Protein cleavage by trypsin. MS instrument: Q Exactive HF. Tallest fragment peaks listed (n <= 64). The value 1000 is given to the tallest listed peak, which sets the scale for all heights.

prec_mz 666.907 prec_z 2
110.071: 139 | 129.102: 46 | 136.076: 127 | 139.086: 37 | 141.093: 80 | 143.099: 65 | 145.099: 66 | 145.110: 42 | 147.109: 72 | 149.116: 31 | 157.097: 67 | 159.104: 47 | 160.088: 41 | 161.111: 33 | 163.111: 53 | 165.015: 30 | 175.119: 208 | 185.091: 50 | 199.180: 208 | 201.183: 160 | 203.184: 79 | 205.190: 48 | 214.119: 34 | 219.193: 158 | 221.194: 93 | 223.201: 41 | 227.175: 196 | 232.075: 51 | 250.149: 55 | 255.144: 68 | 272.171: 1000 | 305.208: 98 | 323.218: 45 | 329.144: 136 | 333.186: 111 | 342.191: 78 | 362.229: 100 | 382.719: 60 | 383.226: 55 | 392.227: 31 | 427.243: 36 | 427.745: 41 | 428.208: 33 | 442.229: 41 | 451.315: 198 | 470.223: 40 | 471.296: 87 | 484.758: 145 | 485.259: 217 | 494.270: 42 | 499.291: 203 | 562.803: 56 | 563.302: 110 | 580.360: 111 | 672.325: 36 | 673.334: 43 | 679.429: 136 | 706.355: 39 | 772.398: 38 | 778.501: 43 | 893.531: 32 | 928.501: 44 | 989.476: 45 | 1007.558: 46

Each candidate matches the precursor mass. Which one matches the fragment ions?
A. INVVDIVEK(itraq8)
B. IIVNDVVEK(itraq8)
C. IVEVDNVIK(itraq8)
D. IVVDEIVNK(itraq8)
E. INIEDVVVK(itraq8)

Answer: B
Compare the matched b and y ions: 3 for A, 7 for B, 1 for C, 1 for D and 1 for E.

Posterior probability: 0.99
Annotation: 199.18 -> a2, 227.18 -> b2, 451.32 -> y1, 580.36 -> y2, 679.43 -> y3, 778.50 -> y4, 893.53 -> y5, 1007.56 -> y6